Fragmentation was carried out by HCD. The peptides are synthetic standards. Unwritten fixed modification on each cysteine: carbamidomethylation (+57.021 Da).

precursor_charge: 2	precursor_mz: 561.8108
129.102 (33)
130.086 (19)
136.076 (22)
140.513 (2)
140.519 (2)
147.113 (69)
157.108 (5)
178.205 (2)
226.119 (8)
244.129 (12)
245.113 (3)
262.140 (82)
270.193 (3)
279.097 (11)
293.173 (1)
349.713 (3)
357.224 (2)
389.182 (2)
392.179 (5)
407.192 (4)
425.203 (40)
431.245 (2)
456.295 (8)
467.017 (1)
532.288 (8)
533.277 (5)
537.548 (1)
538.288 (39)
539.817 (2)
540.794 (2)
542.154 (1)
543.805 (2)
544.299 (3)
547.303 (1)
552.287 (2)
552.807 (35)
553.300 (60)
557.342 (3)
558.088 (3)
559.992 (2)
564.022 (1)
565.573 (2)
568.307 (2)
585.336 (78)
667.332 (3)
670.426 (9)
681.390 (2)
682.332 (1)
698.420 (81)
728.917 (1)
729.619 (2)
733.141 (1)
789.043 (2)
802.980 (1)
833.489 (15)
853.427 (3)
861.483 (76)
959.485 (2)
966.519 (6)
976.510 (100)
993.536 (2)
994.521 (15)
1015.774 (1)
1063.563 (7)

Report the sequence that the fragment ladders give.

Precursor (2+) at m/z 561.8108: neutral mass 1121.607 Da.

y ions: C-terminus first, starting mass water plus a proton (19.018):
y1 147.113: +128.095 = K
y2 262.140: +115.027 = D
y3 425.203: +163.063 = Y
y4 538.288: +113.085 = L/I
y5 667.332: +129.044 = E
y? 853.427: +186.095 = a gap (could be W, or S + V, in either order)
y? 966.519: +113.092 = L/I
Gap between the last y ion and the whole peptide (MH+): 156.10 = R

b ladder from the N-terminus, baseline proton = 1.007:
b2 270.193: +269.186 = a gap (could be L/I + R, in either order)
b3 357.224: +87.031 = S
b4 456.295: +99.071 = V
b5 585.336: +129.041 = E
b6 698.420: +113.084 = L/I
b7 861.483: +163.063 = Y
b8 976.510: +115.027 = D
From the last b ion up to MH+ less water: 128.09 = K

It matches RLSVEIYDK, which is 1121.608 Da by calculation. The mass differences alone cannot distinguish L from I.

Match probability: 0.99
Fragment ions:
  129.102 y1-H2O
  130.086 y1-NH3
  136.076 imm Y
  147.113 y1
  244.129 y2-H2O
  245.113 y2-NH3
  262.140 y2
  270.193 b2
  279.097 internal YD
  293.173 b5++
  349.713 b6++
  357.224 b3
  392.179 internal IYD
  407.192 y3-H2O
  425.203 y3
  431.245 b7++
  456.295 b4
  538.288 y4
  552.807 prec-H2O++
  553.300 prec-NH3++
  557.342 a5
  568.307 b5-NH3
  585.336 b5
  667.332 y5
  670.426 a6
  681.390 b6-NH3
  698.420 b6
  833.489 a7
  853.427 y7
  861.483 b7
  959.485 b8-NH3
  966.519 y8
  976.510 b8